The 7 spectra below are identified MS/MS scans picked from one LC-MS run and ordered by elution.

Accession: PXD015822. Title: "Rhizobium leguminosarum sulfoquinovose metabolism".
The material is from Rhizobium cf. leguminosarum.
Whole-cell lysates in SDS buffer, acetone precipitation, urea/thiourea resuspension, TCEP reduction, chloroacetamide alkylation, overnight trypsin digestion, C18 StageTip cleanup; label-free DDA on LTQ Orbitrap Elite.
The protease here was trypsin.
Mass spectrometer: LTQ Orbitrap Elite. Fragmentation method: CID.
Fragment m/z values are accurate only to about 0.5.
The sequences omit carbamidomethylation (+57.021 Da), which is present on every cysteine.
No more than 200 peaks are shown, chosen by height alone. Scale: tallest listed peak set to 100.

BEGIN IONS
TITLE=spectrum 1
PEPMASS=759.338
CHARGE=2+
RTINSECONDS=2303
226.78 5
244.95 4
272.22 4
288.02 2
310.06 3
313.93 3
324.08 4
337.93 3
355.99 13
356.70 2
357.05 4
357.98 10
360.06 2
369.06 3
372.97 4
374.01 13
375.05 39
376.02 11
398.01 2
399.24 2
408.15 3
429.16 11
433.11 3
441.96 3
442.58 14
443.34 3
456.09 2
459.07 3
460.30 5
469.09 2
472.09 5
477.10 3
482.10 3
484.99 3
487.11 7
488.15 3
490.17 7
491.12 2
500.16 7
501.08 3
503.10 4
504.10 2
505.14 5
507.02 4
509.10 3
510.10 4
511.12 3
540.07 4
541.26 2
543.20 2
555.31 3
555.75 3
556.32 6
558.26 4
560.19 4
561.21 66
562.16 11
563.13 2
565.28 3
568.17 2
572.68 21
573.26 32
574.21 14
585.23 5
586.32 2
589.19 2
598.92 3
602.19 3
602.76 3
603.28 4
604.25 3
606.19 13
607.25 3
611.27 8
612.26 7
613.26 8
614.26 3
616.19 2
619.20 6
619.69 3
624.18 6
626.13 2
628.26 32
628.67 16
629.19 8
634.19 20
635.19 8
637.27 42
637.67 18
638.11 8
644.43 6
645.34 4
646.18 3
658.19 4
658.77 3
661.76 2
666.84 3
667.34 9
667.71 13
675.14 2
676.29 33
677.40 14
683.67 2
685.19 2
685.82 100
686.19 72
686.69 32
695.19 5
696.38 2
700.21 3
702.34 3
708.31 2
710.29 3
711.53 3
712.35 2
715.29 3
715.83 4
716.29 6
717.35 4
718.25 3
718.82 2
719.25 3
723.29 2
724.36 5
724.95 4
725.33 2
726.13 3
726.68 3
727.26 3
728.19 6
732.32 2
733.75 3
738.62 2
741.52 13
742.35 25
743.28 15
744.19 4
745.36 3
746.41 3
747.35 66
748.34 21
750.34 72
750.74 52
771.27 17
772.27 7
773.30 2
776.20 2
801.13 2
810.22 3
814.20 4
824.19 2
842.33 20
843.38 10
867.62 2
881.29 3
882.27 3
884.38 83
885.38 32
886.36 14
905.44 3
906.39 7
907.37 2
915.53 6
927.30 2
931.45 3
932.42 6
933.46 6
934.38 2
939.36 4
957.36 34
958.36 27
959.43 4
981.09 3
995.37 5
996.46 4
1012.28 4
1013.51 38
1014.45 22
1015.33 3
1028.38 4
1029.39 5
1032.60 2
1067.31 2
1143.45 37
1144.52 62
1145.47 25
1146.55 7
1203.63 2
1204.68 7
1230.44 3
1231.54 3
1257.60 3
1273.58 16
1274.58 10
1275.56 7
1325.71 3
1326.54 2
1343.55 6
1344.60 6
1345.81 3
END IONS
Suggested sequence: FPEMEHADAN(deam)SIR
Conf.: near certain
Theoretical neutral mass: 1516.6616 Da
Assignments: y3 +SIR 375.05 | y4 +N(deam) 490.17 | y5 +A 561.21 | y6 +D 676.29 | y7 +A 747.35 | y8 +H 884.38 | y9 +E 1013.51 | y10 +M 1144.52 | y11 +E 1273.58 | y11++ 637.27 | y12++ +P 685.82 | b4 505.14 | b5 +E 634.19 | b6 +H 771.27 | b7 +A 842.33 | b8 +D 957.36 | b9 +A 1028.38 | b10 +N(deam) 1143.45 | b11 +S 1230.44 | b12 +I 1343.55 | b3-H2O 355.99 | b5-H2O 616.19 | b8-H2O 939.36 | a5 606.19 | b3 or y7++ 374.01 | y10++ or b10++ 572.68 | precursor-H2O++ 750.34 | y3 M+1 376.02 | y4 M+1 491.12 | y5 M+1 562.16 | b5 M+1 635.19 | y6 M+1 677.40 | y7 M+1 748.34 | b6 M+1 772.27 | b7 M+1 843.38 | y8 M+1 885.38 | y9 M+1 1014.45 | y10 M+1 1145.47 | y11 M+1 1274.58 | b12 M+1 1344.60

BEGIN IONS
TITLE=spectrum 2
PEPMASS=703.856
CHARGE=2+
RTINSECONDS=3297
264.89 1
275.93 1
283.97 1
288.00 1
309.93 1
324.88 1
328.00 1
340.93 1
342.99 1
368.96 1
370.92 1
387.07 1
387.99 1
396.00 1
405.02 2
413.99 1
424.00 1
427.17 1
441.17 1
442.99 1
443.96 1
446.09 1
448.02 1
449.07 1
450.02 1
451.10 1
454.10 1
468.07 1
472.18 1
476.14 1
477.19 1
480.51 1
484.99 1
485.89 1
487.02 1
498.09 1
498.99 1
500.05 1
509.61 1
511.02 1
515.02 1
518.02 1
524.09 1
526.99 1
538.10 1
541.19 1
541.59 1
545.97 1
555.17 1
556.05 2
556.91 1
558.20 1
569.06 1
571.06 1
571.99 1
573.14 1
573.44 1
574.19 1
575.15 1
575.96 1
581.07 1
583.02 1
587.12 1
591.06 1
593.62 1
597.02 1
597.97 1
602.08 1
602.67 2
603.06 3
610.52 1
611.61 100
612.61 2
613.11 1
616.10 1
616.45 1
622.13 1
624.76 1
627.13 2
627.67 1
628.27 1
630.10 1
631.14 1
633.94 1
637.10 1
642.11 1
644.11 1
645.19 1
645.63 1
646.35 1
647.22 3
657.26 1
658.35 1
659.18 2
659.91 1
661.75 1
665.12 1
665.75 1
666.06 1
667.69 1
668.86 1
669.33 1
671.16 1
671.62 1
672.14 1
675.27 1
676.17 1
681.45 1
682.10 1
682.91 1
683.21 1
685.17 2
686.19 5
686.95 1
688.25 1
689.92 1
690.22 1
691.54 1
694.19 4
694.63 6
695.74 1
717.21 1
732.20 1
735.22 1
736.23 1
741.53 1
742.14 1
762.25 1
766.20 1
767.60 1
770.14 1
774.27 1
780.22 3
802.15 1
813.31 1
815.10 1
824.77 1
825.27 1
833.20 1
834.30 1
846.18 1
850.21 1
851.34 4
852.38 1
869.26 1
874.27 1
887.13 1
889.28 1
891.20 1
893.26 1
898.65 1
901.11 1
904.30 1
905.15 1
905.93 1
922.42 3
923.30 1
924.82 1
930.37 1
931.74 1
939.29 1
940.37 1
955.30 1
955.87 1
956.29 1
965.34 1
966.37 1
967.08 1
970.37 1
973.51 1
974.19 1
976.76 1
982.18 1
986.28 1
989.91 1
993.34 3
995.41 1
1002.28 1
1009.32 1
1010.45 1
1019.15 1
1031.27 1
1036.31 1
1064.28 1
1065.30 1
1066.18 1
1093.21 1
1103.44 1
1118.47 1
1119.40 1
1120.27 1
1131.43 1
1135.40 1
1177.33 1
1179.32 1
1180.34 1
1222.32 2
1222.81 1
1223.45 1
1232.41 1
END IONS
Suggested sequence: AAEAAAAADFIETR
Conf.: very likely
Theoretical neutral mass: 1405.6838 Da
Assignments: y6 780.22 | y7 +A 851.34 | y8 +A 922.42 | y9 +A 993.34 | b7 556.05 | y5-H2O 647.22 | precursor-H2O++ 694.63 | b7 M+1 556.91 | y7 M+1 852.38 | y8 M+1 923.30

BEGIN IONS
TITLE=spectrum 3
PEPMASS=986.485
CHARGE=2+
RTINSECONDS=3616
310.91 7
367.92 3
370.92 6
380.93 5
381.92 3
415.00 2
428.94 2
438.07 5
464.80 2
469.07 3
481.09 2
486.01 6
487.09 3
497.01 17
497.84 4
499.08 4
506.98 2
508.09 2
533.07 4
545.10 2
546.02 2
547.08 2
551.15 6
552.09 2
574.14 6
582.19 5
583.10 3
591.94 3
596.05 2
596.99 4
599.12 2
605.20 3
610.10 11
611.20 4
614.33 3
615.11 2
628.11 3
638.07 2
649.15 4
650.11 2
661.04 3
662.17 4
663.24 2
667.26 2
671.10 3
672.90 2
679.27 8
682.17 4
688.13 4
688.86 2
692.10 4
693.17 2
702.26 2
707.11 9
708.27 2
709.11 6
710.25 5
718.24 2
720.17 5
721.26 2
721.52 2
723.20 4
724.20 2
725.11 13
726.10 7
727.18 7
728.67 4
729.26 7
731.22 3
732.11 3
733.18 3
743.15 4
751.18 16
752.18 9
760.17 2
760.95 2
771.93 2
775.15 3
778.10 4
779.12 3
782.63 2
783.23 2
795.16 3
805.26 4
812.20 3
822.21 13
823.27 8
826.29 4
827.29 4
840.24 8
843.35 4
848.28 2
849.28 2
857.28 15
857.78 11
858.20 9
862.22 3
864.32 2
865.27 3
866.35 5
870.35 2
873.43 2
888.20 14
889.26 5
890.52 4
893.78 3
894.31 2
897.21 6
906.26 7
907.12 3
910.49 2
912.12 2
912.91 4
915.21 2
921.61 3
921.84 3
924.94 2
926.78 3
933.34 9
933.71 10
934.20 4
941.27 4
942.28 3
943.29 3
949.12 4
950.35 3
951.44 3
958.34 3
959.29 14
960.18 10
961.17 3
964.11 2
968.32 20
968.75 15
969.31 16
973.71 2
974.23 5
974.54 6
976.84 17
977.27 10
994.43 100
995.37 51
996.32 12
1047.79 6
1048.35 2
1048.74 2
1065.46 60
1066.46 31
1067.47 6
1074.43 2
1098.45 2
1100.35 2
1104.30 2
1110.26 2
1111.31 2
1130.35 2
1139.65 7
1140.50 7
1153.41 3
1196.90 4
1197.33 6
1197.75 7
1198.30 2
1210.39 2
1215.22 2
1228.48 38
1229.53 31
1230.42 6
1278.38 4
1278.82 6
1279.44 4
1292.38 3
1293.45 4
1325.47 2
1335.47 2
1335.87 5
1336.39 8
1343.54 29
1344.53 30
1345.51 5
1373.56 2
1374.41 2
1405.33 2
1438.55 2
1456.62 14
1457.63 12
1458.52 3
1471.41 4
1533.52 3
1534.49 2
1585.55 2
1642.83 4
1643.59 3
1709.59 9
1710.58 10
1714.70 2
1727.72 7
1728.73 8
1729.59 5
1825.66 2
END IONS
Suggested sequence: EQAGELDYAPAFQLGHPK as its M+1 isotope
Conf.: near certain
Theoretical neutral mass: 1969.9534 Da
Assignments: y4 438.07 | y5 +L 551.15 | y6 +Q 679.27 | y7 +F 826.29 | y9 +PA 994.43 | y10 +A 1065.46 | y11 +Y 1228.48 | y12 +D 1343.54 | y13 +L 1456.62 | y15++ +GE 822.21 | y16++ +A 857.28 | b6 628.11 | b7 +D 743.15 | b8 +Y 906.26 | b9 +A 977.27 | b10 +P 1074.43 | b12 +AF 1292.38 | b14 +QL 1533.52 | b16 +GH 1727.72 | b5-H2O 497.01 | b6-H2O 610.10 | b7-H2O 725.11 | b8-H2O 888.20 | b9-H2O 959.29 | b16-H2O 1709.59 | precursor-H2O++ 976.84 | y5 M+1 552.09 | b8 M+1 907.12 | b9-H2O M+1 960.18 | y9 M+1 995.37 | y10 M+1 1066.46 | y11 M+1 1229.53 | y12 M+1 1344.53 | y13 M+1 1457.63 | b14 M+1 1534.49 | b16-H2O M+1 1710.58 | b16 M+1 1728.73

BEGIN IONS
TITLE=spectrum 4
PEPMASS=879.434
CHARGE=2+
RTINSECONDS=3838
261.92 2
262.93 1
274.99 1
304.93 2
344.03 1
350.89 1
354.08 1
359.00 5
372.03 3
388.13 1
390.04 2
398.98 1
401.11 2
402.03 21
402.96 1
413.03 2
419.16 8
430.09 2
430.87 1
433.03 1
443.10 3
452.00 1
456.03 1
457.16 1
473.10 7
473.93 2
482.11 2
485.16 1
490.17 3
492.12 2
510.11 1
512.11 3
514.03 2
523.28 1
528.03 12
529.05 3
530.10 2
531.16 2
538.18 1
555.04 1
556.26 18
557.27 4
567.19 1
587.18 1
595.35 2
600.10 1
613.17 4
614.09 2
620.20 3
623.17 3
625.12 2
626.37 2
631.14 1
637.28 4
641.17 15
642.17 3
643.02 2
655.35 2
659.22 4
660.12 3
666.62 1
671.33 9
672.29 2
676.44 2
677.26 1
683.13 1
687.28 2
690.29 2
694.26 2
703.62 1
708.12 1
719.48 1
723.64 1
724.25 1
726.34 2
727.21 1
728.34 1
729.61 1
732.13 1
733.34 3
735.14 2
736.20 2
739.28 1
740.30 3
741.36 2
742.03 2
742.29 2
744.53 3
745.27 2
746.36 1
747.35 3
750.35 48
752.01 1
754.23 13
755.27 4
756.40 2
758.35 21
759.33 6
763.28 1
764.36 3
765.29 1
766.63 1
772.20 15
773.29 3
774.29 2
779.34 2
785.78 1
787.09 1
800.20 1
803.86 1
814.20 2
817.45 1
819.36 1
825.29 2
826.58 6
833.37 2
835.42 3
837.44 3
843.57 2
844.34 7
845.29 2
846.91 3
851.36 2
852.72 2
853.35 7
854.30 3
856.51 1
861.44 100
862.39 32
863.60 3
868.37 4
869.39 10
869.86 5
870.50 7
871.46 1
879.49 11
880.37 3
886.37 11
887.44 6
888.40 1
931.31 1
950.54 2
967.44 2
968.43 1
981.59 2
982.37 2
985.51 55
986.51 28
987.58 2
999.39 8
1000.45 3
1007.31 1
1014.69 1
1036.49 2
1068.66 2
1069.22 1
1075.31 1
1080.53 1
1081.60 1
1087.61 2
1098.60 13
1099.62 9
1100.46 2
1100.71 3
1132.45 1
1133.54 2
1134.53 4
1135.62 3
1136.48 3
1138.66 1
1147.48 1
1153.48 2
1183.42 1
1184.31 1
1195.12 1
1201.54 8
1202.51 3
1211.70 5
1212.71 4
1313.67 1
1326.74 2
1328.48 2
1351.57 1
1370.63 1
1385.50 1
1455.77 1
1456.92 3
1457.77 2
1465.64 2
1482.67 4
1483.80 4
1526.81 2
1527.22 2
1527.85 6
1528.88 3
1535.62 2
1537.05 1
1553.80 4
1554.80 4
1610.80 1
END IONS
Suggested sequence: EEGDDLIVQSDPALAGK as its M+1 isotope
Conf.: near certain
Theoretical neutral mass: 1755.8527 Da
Assignments: y6 556.26 | y7 +D 671.33 | y8 +S 758.35 | y9 +Q 886.37 | y10 +V 985.51 | y11 +I 1098.60 | y12 +L 1211.70 | y15++ +GDD 750.35 | b6 659.22 | b7 +I 772.20 | b9 +VQ 999.39 | b11 +SD 1201.54 | b14 +PAL 1482.67 | b15 +A 1553.80 | y8-H2O 740.30 | y9-H2O 868.37 | y9-NH3 869.39 | y10-H2O 967.44 | b5-H2O 528.03 | b6-H2O 641.17 | b7-H2O 754.23 | b8-H2O 853.35 | b5-H2O M+1 529.05 | y6 M+1 557.27 | b6-H2O M+1 642.17 | b6 M+1 660.12 | y7 M+1 672.29 | y8 M+1 759.33 | b7 M+1 773.29 | b8-H2O M+1 854.30 | y9 M+1 887.44 | y10 M+1 986.51 | b9 M+1 1000.45 | y11 M+1 1099.62 | b11 M+1 1202.51 | y12 M+1 1212.71 | b14 M+1 1483.80 | b15 M+1 1554.80

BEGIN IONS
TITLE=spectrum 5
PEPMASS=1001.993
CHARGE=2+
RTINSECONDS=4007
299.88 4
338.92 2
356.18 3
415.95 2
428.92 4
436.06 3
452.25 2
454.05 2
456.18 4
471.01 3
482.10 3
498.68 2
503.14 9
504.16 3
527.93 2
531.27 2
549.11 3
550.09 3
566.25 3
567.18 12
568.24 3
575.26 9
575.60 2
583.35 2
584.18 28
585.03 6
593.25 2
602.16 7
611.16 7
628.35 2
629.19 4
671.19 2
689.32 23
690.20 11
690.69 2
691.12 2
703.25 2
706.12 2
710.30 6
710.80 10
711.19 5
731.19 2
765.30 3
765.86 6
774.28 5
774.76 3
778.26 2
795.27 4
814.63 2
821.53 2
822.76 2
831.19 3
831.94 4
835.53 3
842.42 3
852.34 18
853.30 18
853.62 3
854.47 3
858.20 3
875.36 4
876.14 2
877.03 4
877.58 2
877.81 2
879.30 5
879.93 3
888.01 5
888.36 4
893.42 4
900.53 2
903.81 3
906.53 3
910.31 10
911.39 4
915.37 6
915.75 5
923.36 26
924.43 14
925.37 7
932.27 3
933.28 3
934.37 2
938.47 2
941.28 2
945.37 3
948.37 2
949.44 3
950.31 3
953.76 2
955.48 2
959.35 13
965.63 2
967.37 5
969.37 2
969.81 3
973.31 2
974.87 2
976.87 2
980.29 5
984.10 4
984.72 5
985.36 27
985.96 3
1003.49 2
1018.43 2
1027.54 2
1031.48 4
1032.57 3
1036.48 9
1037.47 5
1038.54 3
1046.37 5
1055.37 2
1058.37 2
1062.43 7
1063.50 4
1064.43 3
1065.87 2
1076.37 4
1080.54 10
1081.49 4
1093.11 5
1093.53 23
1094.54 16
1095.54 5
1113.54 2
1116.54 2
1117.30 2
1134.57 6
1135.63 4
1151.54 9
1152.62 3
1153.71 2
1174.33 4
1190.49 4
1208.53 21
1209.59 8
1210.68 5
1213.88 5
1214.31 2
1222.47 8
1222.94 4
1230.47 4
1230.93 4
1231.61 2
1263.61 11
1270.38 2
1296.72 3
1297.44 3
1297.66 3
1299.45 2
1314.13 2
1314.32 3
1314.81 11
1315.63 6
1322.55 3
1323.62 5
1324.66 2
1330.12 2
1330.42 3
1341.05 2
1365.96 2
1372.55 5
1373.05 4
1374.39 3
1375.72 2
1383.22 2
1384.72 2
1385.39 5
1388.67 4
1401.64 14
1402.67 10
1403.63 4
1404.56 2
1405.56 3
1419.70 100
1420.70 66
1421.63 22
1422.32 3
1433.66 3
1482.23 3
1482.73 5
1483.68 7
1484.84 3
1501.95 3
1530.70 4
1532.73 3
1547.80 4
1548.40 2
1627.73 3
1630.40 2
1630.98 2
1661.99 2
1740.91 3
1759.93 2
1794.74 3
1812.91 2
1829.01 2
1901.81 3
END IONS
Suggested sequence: LDLNQPNN(deam)GIAYSVEQAR
Conf.: near certain
Theoretical neutral mass: 2001.9756 Da
Assignments: y4 503.14 | y6 +SV 689.32 | y7 +Y 852.34 | y8 +A 923.36 | y9 +I 1036.48 | y10 +G 1093.53 | y11 +N(deam) 1208.53 | y12 +N 1322.55 | y13 +P 1419.70 | y13++ 710.80 | y14 +Q 1547.80 | b4 456.18 | b5 +Q 584.18 | b7 +PN 795.27 | b8 +N(deam) 910.31 | b9 +G 967.37 | b10 +I 1080.54 | b11 +A 1151.54 | b13 +YS 1401.64 | y3-H2O 356.18 | y11-H2O 1190.49 | y14-NH3 1530.70 | b5-H2O 566.25 | b5-NH3 567.18 | b8-NH3 893.42 | b9-H2O 949.44 | b10-H2O 1062.43 | b11-NH3 1134.57 | b14-H2O 1482.73 | b14-NH3 1483.68 | y4 M+1 504.16 | b5-NH3 M+1 568.24 | b5 M+1 585.03 | y6 M+1 690.20 | b8 M+1 911.39 | y8 M+1 924.43 | y9 M+1 1037.47 | b10 M+1 1081.49 | y10 M+1 1094.54 | b11-NH3 M+1 1135.63 | b11 M+1 1152.62 | y11 M+1 1209.59 | b13 M+1 1402.67 | y13 M+1 1420.70 | b14-NH3 M+1 1484.84

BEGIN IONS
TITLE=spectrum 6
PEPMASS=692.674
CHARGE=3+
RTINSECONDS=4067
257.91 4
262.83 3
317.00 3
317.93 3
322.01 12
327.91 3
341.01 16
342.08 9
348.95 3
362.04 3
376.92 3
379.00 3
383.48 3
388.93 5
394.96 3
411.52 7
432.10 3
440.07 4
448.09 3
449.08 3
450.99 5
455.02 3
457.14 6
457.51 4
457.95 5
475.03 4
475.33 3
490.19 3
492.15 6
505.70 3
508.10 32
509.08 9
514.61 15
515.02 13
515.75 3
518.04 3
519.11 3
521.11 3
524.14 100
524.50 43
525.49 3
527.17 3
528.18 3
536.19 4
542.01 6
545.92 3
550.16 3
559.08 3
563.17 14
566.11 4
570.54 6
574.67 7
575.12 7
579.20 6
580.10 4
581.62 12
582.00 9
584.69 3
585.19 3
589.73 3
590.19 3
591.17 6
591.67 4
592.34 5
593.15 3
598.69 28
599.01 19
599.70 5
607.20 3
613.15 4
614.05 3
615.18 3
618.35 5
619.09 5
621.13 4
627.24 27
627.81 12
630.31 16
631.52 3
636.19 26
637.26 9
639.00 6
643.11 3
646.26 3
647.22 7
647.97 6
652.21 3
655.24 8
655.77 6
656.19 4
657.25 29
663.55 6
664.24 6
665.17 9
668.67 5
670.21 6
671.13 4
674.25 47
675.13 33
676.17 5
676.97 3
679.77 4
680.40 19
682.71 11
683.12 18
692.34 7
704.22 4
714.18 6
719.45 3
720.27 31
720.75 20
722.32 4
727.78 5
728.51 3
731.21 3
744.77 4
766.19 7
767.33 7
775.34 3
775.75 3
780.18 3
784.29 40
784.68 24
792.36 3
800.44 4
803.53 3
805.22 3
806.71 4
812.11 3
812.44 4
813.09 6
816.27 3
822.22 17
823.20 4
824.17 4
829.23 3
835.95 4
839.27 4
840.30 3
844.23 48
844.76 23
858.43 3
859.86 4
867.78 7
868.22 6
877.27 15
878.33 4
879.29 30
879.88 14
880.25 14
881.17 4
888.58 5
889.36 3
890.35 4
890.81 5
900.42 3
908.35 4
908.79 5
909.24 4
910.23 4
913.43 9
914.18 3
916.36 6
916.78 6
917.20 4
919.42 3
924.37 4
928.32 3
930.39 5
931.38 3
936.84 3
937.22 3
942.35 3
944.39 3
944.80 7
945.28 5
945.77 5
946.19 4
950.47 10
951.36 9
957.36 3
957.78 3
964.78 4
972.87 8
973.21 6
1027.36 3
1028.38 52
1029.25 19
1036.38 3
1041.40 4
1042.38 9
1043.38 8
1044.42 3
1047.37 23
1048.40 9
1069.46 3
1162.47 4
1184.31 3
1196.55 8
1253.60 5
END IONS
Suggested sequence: AIRPQAEFDPAGWQGEFR as its M+1 isotope
Conf.: near certain
Theoretical neutral mass: 2074.0021 Da
Protein match: LysR family transcriptional regulator (HLI17_09825, A0A7Y2R3D0)
Residues: 87-104
Assignments: y2 +FR 322.01 | y4 +GE 508.10 | y5 +Q 636.19 | y6 +W 822.22 | y7 +G 879.29 | y8 +A 950.47 | y9 +P 1047.37 | y9++ 524.14 | y10 +D 1162.47 | y10++ 581.62 | y11++ +F 655.24 | b3 +AIR 341.01 | b8 913.43 | b9 +D 1028.38 | b9++ 514.61 | b10++ +P 563.17 | b11 +A 1196.55 | b11++ 598.69 | b12 +G 1253.60 | b12++ 627.24 | b13++ +W 720.75 | b14++ +Q 784.29 | b16++ +GE 877.27 | y4 M+1 509.08 | y6 M+1 823.20 | b9 M+1 1029.25 | y9 M+1 1048.40

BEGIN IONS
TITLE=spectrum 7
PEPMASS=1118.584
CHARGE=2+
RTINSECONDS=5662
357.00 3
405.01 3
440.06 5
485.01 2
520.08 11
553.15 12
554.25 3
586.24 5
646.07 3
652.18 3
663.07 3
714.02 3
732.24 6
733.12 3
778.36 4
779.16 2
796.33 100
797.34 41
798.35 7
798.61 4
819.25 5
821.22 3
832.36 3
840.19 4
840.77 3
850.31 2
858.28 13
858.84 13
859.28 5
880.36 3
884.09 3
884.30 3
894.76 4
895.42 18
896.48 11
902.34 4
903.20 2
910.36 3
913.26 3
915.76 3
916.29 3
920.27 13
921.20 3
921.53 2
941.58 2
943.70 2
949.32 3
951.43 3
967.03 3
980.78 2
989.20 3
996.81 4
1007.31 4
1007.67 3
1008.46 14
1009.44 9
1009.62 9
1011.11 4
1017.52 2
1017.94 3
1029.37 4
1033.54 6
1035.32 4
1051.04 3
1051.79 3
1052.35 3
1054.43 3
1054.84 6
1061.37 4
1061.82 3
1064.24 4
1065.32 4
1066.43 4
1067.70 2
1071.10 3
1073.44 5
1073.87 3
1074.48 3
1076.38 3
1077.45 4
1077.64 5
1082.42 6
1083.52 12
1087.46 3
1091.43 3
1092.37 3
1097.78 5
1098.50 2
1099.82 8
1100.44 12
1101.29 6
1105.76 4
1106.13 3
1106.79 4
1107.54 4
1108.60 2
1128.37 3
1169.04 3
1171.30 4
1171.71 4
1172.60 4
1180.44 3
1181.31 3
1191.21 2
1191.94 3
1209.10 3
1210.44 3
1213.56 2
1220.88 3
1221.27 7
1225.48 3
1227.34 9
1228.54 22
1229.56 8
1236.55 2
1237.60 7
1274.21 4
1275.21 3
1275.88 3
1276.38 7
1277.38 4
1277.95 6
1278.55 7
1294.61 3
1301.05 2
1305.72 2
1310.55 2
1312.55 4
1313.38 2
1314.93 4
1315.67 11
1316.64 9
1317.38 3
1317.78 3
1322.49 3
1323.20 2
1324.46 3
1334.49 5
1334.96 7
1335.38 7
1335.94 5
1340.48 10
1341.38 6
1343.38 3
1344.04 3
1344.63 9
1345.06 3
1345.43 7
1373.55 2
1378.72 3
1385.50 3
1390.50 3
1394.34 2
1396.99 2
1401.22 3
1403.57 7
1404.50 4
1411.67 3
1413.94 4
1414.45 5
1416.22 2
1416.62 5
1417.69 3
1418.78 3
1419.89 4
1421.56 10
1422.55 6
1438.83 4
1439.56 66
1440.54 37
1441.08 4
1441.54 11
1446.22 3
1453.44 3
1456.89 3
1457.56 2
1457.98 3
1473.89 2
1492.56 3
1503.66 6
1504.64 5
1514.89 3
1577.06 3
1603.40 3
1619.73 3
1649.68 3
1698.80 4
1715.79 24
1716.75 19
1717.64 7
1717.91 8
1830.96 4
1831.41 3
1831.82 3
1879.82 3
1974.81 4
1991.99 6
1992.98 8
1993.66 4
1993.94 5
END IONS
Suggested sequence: LGYADPDSTSGYLVPLTQIPK as its M+1 isotope
Conf.: near certain
Theoretical neutral mass: 2234.1471 Da
Assignments: y5 586.24 | y7 +PL 796.33 | y8 +V 895.42 | y9 +L 1008.46 | y11 +GY 1228.54 | y12 +S 1315.67 | y13 +T 1416.62 | y14 +S 1503.66 | y16 +PD 1715.79 | y16++ 858.28 | b4 405.01 | b5 +D 520.08 | b7 +PD 732.24 | b8 +S 819.25 | b9 +T 920.27 | b10 +S 1007.31 | b11 +G 1064.24 | b12 +Y 1227.34 | b13 +L 1340.48 | b14 +V 1439.56 | b16 +PL 1649.68 | y7-H2O 778.36 | y16-NH3 1698.80 | b9-H2O 902.34 | b13-H2O 1322.49 | b14-H2O 1421.56 | b19-NH3 1974.81 | b7 M+1 733.12 | y7 M+1 797.34 | y8 M+1 896.48 | b9-H2O M+1 903.20 | b9 M+1 921.20 | y9 M+1 1009.44 | y11 M+1 1229.56 | y12 M+1 1316.64 | b13 M+1 1341.38 | y13 M+1 1417.69 | b14-H2O M+1 1422.55 | b14 M+1 1440.54 | y14 M+1 1504.64 | y16 M+1 1716.75